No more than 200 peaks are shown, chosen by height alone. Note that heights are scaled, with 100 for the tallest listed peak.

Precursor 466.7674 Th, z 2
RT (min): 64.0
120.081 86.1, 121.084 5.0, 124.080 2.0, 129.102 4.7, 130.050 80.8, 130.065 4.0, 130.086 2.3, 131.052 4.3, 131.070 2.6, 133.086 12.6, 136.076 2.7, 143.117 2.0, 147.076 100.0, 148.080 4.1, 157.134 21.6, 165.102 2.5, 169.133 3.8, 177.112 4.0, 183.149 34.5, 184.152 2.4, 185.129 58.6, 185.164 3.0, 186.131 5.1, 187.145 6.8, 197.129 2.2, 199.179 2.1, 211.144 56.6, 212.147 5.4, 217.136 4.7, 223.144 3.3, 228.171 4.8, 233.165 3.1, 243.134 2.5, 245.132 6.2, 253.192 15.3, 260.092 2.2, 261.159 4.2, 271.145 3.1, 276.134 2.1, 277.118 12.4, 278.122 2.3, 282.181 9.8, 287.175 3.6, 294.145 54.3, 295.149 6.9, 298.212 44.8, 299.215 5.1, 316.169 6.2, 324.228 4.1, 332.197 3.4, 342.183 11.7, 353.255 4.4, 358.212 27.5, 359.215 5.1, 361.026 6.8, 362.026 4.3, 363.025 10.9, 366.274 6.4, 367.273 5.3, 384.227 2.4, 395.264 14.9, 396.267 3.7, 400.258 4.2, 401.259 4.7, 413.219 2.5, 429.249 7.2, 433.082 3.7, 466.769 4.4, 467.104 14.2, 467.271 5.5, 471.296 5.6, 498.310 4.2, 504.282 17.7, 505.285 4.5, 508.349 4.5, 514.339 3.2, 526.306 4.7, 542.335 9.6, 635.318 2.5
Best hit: IALMPLFQ
Match confidence: 98%
Calculated monoisotopic mass: 931.5201 Da
Matched intensity: 77%
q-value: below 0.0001
Observed mass: 931.520 Da
Cleavage: one end was not made by the enzyme
Order not fixed by the main ion series: I1-A2
Interpreted peaks: 147.08: y(1), 294.15: y(2), 504.28: y(4), 635.32: y(5), 185.13: b(2), 298.21: b(3), 429.25: b(4), 526.31: b(5), 130.05: y(1)-NH3, 276.13: y(2)-H2O, 277.12: y(2)-NH3, 157.13: a(2), 401.26: a(4), 498.31: a(5), 466.77: p^2, 183.15: internal PL-CO, 211.14: internal PL, 217.14: internal LM-CO, 233.17: internal LF-CO, 245.13: internal LM, 261.16: internal LF, 316.17: internal ALM, 342.18: internal LMP, 358.21: internal PLF, 413.22: internal ALMP, 120.08: imm F, 121.08: imm F isotope, 131.05: y(1)-NH3 isotope, 148.08: y(1) isotope, 184.15: internal PL-CO isotope, 186.13: b(2) isotope, 212.15: internal PL isotope, 278.12: y(2)-NH3 isotope, 295.15: y(2) isotope, 299.22: b(3) isotope, 359.22: internal PLF isotope, 505.29: y(4) isotope

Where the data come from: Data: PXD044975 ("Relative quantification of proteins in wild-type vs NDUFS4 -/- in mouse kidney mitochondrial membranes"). Derived from Mus musculus. Conditions of this sample: material: kidney mitochondrial membranes; genotype: wild type; health: healthy; time: age 4-5 weeks. The protease used was trypsin. Recorded with HCD fragmentation (instrument: Q Exactive HF).